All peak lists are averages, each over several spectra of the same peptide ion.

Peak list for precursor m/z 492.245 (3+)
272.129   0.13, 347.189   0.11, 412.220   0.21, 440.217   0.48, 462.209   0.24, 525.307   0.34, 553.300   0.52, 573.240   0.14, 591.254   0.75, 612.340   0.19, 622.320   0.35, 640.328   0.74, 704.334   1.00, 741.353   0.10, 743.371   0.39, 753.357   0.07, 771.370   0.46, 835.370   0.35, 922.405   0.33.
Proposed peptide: DRPAISMLEDAEK 0.99
Elemental formula: C61H103N17O23S | Share of listed intensity explained: 99% | Backbone bonds with an ion: 8 of 12
Labelled peaks:
y(3) 347.189
y(4) 462.209
y(5) 591.254
y(6) 704.334
y(7) 835.370
y(8) 922.405
b(2) 272.129
b(4) 440.217
b(5) 553.300
b(6) 640.328
b(7) 771.370
y(5)-H2O 573.240
b(6)-H2O 622.320
b(7)-H2O 753.357
a(4) 412.220
a(5) 525.307
a(6) 612.340
a(7) 743.371

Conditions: Organism(s): Zea mays. Fragmentation by CID.